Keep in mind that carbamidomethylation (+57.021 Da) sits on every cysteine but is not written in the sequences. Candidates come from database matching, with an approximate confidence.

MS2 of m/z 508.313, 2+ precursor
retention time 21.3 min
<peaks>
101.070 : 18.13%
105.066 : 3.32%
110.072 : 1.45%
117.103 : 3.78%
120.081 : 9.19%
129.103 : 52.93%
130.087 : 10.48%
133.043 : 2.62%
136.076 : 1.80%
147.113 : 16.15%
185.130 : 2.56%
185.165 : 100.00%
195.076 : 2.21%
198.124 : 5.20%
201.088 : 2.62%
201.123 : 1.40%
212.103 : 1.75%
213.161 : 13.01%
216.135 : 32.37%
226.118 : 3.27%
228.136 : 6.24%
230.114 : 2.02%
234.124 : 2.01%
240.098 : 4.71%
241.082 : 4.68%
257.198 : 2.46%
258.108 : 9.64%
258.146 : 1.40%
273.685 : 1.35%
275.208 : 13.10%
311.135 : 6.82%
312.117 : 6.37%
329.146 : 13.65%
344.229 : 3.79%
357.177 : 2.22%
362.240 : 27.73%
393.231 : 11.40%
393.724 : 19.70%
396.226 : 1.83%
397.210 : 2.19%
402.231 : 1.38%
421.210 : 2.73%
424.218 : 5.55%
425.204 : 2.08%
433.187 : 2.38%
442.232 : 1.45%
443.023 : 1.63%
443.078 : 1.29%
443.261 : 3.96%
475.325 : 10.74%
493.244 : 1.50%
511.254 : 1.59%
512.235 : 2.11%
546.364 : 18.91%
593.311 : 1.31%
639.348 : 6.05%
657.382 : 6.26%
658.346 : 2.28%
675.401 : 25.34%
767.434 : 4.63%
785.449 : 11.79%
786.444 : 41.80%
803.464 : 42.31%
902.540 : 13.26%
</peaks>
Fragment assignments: y_1 (147.11), y_2 (275.21), y_3 (362.24), y_4 (475.33), y_5 (546.36), y_5^2 (273.69), y_6 (675.40), y_7 (803.46), y_7^2 (402.23), y_8 (902.54), b_2 (213.16), y_1-H2O (129.10), y_1-NH3 (130.09), y_2-H2O (257.20), y_3-H2O (344.23), y_7-H2O (785.45), y_7-NH3 (786.44), y_7-H2O^2 (393.23), y_7-NH3^2 (393.72), y_8-NH3^2 (443.26), a_2 (185.17), int AL (185.13), int SK-H2O (198.12), int EA (201.09), int LS (201.12), int SK (216.14), int VQ (228.14), int QE-CO (230.11), int QE-H2O (240.10), int QE (258.11), int QEA-H2O (311.14), int QEA (329.15), int VQE (357.18), int QEAL (442.23), Imm-Q (101.07)
Interpretation: LVQEALSKK
Conf.: 0.99
Mods: none; Elemental formula: C45H82N12O14; Calculated monoisotopic mass: 1014.6073 Da; Source protein: Proline--tRNA ligase (proS, A0A0B7H3D2); Protein positions: 568-576

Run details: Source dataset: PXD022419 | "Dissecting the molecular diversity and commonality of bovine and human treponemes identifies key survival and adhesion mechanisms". Sample details: material: cell pellet. The digestion used trypsin. The instrument was Q Exactive.